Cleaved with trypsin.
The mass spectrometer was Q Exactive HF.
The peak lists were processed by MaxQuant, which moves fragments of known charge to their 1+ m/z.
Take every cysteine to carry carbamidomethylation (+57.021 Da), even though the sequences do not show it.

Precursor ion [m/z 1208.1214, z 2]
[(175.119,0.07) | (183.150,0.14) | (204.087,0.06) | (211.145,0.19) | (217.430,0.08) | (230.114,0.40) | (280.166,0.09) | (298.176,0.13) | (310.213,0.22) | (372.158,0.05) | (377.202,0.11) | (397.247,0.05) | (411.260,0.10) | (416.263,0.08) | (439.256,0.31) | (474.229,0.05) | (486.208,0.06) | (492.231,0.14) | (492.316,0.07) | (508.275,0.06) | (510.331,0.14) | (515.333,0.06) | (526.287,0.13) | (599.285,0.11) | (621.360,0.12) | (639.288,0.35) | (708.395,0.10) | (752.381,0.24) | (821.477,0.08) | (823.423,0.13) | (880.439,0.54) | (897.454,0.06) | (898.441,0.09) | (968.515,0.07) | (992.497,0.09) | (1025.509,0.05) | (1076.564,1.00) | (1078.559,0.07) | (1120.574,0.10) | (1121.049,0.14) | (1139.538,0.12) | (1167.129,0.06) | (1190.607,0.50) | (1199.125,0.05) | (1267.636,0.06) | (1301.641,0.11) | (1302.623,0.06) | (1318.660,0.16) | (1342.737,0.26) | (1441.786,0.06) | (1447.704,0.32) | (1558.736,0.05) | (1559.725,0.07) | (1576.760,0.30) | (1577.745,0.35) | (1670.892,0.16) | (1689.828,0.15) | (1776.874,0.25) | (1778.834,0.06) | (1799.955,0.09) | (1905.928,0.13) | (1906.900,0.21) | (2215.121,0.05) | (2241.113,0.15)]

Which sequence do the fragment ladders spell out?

Since the precursor at m/z 1208.1214 has charge 2+, its neutral mass is 2414.228 Da.

The y series is read from the C-terminus and starts from water plus a proton (19.018):
y(n) 377.202: +358.184 = an unresolved gap
y(n) 492.231: +115.029 = D
y(n) 639.288: +147.057 = F
y(n) 752.381: +113.093 = L/I
y(n) 823.423: +71.042 = A
y(n) 880.439: +57.016 = G
y(n) 1076.564: +196.125 = perhaps P + V (order unknown)
y(n) 1190.607: +114.043 = N
y(n) 1318.660: +128.053 = Q
y(n) 1447.704: +129.044 = E
y(n) 1576.760: +129.056 = E
y(n) 1689.828: +113.068 = L/I
y(n) 1776.874: +87.046 = S
y(n) 1905.928: +129.054 = E
y(n) 2215.121: +309.193 = an unresolved gap
Spacing between the final y ion and MH+: 200.11 = perhaps L/I + S, or T + V (order unknown)

Starting from a proton (1.007), the b series reads from the N-terminus:
b(n) 298.176: +297.169 = an unresolved gap
b(n) 411.260: +113.084 = L/I
b(n) 510.331: +99.071 = V
b(n) 968.515: +458.184 = an unresolved gap

The complement of y 2215.121 lies 97.05 from b 298.176: P

Putting the steps together: <200.11>PLVESLEEQN<196.125>GALFD<358.184>. This is not a full sequence. I and L are not distinguished.

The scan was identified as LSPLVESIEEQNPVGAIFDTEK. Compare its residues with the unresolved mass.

200.11 = LS (calculated 200.116)
196.125 = PV (calculated 196.121)
358.184 = TEK (calculated 358.185)
The peptide's calculated mass is 2414.222 Da.

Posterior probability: 99%
Peak labels: {"internal PL-CO": 183.150, "internal PL": 211.145, "b3-H2O": 280.166, "b3": 298.176, "internal PLV": 310.213, "y3": 377.202, "internal SPLV": 397.247, "b4": 411.260, "internal PLVE": 439.256, "y4-H2O": 474.229, "y4": 492.231, "b5-H2O": 492.316, "b5": 510.331, "internal PLVES": 526.287, "b6-H2O": 621.360, "y5": 639.288, "b7-H2O": 708.395, "y6": 752.381, "b8-H2O": 821.477, "y7": 823.423, "y8": 880.439, "b9": 968.515, "y10": 1076.564, "y11": 1190.607, "parent-H2O^2": 1199.125, "y12-NH3": 1301.641, "y12": 1318.660, "y13": 1447.704, "y14-H2O": 1558.736, "y14-NH3": 1559.725, "y14": 1576.760, "y15": 1689.828, "y16": 1776.874, "y17": 1905.928, "y20": 2215.121}